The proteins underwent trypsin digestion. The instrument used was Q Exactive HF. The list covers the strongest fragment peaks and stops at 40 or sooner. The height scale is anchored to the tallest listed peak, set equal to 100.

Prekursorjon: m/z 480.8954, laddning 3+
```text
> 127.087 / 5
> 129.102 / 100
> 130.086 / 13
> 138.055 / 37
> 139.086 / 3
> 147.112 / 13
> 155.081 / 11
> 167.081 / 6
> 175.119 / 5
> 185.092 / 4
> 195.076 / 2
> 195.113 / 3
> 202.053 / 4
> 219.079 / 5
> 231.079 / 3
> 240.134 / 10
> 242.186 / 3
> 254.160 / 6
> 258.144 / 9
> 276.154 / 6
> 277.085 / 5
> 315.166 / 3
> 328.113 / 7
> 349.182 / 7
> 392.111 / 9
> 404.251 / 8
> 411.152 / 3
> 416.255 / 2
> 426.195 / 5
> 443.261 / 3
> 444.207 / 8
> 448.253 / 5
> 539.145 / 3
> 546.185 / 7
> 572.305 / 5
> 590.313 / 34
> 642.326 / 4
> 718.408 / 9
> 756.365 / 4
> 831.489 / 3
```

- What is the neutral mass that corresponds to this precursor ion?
  Subtract 1.00728 from the m/z and multiply the result by 3: 1439.664 Da.

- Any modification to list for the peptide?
  Modified: yes (oxidation on M2 and oxidation on M3).

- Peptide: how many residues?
  Length: 12 residues.

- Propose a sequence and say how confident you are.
  AM(ox)M(ox)EDLKGEKEK
Estimated confidence: 99%
Other possibilities: none close

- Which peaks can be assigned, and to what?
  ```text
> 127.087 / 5 [unassigned]
> 129.102 / 100 [y1-H2O]
> 130.086 / 13 [y1-NH3]
> 138.055 / 37 [unassigned]
> 139.086 / 3 [unassigned]
> 147.112 / 13 [y1]
> 155.081 / 11 [b2-CH4SO]
> 167.081 / 6 [unassigned]
> 175.119 / 5 [unassigned]
> 185.092 / 4 [unassigned]
> 195.076 / 2 [unassigned]
> 195.113 / 3 [unassigned]
> 202.053 / 4 [unassigned]
> 219.079 / 5 [b2]
> 231.079 / 3 [unassigned]
> 240.134 / 10 [unassigned]
> 242.186 / 3 [unassigned]
> 254.160 / 6 [unassigned]
> 258.144 / 9 [y2-H2O]
> 276.154 / 6 [y2]
> 277.085 / 5 [unassigned]
> 315.166 / 3 [int. KGE]
> 328.113 / 7 [unassigned]
> 349.182 / 7 [unassigned]
> 392.111 / 9 [int. M(ox)ED]
> 404.251 / 8 [y3]
> 411.152 / 3 [unassigned]
> 416.255 / 2 [unassigned]
> 426.195 / 5 [unassigned]
> 443.261 / 3 [int. KGEK]
> 444.207 / 8 [int. GEKE]
> 448.253 / 5 [unassigned]
> 539.145 / 3 [int. M(ox)M(ox)ED]
> 546.185 / 7 [b5-CH4SO]
> 572.305 / 5 [y5-H2O]
> 590.313 / 34 [y5]
> 642.326 / 4 [unassigned]
> 718.408 / 9 [y6]
> 756.365 / 4 [unassigned]
> 831.489 / 3 [y7]
```

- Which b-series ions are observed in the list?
  b2.